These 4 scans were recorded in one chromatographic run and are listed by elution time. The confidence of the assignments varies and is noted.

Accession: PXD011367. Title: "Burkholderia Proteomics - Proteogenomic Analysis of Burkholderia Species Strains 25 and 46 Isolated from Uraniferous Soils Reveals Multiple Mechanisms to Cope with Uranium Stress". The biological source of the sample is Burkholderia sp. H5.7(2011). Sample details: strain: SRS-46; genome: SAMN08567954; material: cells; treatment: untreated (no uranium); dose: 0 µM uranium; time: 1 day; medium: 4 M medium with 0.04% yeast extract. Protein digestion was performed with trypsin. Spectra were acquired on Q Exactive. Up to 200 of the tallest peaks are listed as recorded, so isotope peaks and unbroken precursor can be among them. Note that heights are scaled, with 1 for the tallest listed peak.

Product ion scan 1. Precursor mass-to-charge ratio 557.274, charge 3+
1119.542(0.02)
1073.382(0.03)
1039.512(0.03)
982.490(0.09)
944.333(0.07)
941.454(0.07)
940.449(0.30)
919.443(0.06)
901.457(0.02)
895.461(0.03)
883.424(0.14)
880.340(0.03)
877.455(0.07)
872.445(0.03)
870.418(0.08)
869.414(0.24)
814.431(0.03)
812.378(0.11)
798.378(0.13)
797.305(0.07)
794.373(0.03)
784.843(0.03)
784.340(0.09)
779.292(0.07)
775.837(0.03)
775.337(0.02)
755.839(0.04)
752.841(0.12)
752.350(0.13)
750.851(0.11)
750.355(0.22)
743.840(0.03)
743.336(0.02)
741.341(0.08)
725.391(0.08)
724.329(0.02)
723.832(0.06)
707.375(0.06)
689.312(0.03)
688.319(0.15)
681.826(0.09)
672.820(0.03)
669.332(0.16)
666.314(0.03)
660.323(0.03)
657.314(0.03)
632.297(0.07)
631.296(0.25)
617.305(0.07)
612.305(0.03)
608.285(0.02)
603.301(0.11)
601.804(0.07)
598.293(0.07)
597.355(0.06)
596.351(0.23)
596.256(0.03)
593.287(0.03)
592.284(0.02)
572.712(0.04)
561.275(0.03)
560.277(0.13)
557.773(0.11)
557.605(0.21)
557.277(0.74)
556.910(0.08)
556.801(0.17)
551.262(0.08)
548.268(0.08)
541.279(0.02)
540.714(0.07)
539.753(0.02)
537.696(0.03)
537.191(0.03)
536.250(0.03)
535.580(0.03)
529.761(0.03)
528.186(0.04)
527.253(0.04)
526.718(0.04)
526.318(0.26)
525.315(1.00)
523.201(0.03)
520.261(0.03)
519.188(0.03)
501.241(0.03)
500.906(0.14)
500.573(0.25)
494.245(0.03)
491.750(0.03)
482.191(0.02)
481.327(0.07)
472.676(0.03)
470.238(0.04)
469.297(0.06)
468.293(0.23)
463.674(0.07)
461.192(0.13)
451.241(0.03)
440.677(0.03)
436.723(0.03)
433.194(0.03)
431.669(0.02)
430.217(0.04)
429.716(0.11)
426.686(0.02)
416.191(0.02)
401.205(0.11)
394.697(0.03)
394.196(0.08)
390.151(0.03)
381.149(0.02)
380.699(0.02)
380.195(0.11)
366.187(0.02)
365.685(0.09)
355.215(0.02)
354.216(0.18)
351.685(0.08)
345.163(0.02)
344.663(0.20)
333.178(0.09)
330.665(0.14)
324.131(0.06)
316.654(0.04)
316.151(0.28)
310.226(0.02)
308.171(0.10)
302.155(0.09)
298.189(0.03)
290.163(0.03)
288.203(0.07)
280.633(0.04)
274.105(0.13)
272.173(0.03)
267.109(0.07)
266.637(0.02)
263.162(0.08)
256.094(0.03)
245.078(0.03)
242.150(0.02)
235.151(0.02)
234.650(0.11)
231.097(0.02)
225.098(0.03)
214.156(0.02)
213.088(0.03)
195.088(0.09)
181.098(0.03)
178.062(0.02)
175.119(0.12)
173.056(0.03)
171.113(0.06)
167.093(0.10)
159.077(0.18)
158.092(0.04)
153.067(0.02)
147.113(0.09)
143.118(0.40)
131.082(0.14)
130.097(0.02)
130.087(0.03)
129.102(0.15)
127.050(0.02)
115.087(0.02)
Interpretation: AVHEGHVAAEAAH(+57.02)GEK, probability 60% or AVHEGHVAAEAAHGE(+57.02)K, probability 10% or something else, probability 30%
Same sequence; the site is what is uncertain.
Measured neutral mass: 1668.800 Da
Explained peaks (first sequence):
ion	m/z
y1+	147.113
y3+	333.178
y3++	167.093
y4+	527.253
y5+	598.293
y6+	669.332
y7+	798.378
y8+	869.414
y9+	940.449
y10+	1039.512
y10++	520.261
y12++	617.305
y13++	681.826
y14++	750.355
y14+++	500.573
b2+	171.113
b3+	308.171
b6+	631.296
b6++	316.151
b7++	365.685
b8++	401.205
b9+	872.445
b9++	436.723
y1-H2O+	129.102
y1-NH3+	130.087
y13-H2O++	672.820
y14-H2O++	741.341
b3-H2O+	290.163
b13-H2O++	660.323
a2+	143.118
a6+	603.301
parent+++	557.277
VAA internal	242.150
HEG internal	324.131
HEGH internal	461.192
b6++ iso1	316.654
b7++ iso1	366.187
y14+++ iso1	500.906
y14+++ iso2	501.241
b6+ iso1	632.297
y14++ iso1	750.851
y8+ iso1	870.418
y9+ iso1	941.454

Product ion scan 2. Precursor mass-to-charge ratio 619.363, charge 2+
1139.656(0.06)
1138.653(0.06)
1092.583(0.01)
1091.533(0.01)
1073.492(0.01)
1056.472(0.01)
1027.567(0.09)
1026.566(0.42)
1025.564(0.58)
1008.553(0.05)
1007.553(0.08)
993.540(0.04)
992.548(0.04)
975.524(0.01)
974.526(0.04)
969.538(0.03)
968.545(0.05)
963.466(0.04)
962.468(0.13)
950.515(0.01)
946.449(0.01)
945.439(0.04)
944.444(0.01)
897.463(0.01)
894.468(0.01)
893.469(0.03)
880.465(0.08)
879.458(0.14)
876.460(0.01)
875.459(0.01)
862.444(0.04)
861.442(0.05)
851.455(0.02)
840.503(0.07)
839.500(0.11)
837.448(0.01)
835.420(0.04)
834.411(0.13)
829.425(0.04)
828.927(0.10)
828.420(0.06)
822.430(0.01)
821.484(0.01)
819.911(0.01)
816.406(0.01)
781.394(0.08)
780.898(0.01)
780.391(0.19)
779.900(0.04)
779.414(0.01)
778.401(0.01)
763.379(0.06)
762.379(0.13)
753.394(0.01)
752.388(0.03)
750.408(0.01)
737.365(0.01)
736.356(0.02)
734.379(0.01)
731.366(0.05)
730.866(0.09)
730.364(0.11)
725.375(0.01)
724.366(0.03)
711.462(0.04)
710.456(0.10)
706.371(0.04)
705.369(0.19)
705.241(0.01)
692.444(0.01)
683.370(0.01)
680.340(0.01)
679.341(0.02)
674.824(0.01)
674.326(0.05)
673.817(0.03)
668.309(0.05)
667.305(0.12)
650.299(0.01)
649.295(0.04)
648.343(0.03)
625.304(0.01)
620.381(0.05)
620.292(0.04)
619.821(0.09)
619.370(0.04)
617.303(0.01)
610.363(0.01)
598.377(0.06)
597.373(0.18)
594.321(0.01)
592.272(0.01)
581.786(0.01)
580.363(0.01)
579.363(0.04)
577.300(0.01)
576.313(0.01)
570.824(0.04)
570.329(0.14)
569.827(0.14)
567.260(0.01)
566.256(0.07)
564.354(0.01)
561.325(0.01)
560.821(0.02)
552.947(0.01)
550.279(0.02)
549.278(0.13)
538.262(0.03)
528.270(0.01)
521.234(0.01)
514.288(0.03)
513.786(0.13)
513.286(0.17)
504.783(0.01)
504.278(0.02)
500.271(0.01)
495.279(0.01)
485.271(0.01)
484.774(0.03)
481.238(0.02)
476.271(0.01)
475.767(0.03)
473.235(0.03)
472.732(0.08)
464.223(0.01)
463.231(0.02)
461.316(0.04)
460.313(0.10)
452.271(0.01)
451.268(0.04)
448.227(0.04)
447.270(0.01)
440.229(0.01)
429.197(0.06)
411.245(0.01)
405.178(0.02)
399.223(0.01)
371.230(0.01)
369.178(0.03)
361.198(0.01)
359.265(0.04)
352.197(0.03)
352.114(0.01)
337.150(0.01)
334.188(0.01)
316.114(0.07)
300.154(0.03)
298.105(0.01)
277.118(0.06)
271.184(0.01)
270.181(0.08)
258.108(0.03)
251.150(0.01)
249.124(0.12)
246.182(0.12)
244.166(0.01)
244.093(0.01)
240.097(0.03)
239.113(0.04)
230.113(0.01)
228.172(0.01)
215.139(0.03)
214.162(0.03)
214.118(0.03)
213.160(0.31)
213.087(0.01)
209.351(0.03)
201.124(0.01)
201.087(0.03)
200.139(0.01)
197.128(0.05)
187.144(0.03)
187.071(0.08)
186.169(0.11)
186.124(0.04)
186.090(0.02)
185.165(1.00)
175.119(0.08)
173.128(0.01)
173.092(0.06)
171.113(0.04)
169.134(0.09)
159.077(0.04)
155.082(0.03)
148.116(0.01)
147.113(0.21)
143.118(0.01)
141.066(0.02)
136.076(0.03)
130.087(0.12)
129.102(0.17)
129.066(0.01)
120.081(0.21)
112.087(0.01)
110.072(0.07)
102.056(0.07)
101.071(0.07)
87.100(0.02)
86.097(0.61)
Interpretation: unassigned
Measured neutral mass: 1236.711 Da

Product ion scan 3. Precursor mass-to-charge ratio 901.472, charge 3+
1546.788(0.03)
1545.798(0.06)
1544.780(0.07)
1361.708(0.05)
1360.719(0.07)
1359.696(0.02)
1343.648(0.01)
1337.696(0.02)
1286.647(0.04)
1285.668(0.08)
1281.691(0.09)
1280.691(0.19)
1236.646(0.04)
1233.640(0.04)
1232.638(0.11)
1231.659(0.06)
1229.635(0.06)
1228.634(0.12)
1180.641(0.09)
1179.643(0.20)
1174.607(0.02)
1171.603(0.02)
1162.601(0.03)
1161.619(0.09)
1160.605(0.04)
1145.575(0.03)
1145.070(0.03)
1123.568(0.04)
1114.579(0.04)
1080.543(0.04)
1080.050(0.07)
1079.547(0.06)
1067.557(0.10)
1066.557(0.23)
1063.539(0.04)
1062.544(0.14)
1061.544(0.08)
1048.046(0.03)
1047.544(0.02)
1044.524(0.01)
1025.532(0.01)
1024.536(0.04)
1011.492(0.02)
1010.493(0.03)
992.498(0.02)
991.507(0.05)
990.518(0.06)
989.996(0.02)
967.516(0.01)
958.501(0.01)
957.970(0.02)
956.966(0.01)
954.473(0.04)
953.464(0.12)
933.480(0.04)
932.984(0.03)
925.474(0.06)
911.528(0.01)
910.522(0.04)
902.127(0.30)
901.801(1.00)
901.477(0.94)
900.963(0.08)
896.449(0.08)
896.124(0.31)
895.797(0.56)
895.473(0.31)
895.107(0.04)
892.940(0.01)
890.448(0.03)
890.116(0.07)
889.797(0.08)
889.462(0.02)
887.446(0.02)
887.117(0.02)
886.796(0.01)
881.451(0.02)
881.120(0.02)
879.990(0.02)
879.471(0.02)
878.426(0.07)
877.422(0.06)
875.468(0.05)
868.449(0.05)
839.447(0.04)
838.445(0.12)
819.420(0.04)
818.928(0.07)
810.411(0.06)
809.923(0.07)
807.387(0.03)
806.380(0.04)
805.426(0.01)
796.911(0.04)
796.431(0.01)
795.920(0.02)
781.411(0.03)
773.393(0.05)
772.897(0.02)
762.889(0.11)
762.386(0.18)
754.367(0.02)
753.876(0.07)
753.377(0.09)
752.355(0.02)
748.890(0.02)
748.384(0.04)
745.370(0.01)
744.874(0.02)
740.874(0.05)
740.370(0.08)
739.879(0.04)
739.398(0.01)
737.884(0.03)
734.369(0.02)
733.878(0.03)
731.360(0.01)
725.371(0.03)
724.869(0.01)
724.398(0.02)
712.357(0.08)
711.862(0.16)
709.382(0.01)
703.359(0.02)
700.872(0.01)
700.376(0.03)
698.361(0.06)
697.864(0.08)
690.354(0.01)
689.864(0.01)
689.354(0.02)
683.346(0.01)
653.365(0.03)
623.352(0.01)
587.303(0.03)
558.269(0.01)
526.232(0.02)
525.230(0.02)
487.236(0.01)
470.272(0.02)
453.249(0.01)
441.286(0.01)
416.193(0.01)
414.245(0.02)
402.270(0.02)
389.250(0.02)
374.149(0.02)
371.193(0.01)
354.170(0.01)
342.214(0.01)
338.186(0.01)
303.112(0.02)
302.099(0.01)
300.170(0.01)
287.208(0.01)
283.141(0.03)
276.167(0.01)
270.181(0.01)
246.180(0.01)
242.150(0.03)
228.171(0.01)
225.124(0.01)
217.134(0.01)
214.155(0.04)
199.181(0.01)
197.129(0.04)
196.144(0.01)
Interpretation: VGTRPEVEVFNH(+57.02)TIIDNATTLYR, probability 45% or VGTRPEVE(+57.02)VFNHTIIDNATTLYR, probability 20% or VGTRPE(+57.02)VEVFNHTIIDNATTLYR, probability 5% or something else, probability 30%
Same sequence; the site is what is uncertain.
Measured neutral mass: 2701.394 Da
Explained peaks (first sequence):
ion	m/z
y2+	338.186
y5+	653.365
y6+	724.398
y7+	838.445
y8+	953.464
y9+	1066.557
y10+	1179.643
y11+	1280.691
y12++	737.884
y19++	1145.070
b4+	414.245
b7+	739.398
b8+	868.449
b9+	967.516
b10+	1114.579
b11+	1228.634
b12++	711.862
b13++	762.386
b14++	818.928
b15++	875.468
b16++	932.984
b17++	989.996
y10-H2O+	1161.619
y10-NH3+	1162.601
b12-NH3++	703.359
b13-H2O++	753.377
b14-H2O++	809.923
b14-NH3++	810.411
b21-NH3++	1174.607
parent-H2O+++	895.473
parent-NH3+++	895.797
b12++ iso1	712.357
b13-H2O++ iso1	753.876
b13++ iso1	762.889
y7+ iso1	839.447
parent-NH3+++ iso1	896.124
b16++ iso1	933.480
y8+ iso1	954.473
y9+ iso1	1067.557
y19++ iso1	1145.575
y10+ iso1	1180.641
b11+ iso1	1229.635
y11+ iso1	1281.691

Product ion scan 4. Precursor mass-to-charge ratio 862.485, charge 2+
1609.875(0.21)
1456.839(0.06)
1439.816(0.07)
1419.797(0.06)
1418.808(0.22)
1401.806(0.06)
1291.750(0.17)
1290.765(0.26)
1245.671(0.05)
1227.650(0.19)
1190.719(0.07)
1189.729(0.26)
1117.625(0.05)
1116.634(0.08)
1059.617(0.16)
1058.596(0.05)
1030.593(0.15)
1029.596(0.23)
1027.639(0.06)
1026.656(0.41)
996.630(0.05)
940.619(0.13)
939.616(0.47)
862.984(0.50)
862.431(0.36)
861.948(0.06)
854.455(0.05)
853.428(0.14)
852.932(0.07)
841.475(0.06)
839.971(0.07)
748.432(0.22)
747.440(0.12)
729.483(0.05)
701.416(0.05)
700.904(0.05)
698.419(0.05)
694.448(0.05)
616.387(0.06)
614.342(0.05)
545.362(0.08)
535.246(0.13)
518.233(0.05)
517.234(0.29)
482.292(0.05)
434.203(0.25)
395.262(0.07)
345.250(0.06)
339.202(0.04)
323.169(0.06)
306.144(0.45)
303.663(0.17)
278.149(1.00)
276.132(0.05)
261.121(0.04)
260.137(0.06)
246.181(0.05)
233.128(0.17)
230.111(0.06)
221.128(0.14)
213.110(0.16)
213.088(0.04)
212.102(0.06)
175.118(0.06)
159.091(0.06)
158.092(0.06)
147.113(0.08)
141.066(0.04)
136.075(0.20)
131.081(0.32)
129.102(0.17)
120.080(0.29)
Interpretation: (+57.02)-TFQTYSPLLASIVVK, probability 60% or something else, probability 40%
Measured neutral mass: 1722.955 Da
Explained peaks:
ion	m/z
y1+	147.113
y2+	246.181
y3+	345.250
y5+	545.362
y7+	729.483
y9+	939.616
y10+	1026.656
y11+	1189.729
y12+	1290.765
y13+	1418.808
b2+	306.144
b3+	434.203
b4+	535.246
y1-H2O+	129.102
y13-NH3+	1401.806
y13-H2O++	700.904
b4-H2O+	517.234
a1+	131.081
a2+	278.149
QT-H2O internal	212.102
QT internal	230.111
FQ internal	276.132
PLLA internal	395.262
imm. F	120.080
imm. Y	136.075
b4-H2O+ iso1	518.233
y9+ iso1	940.619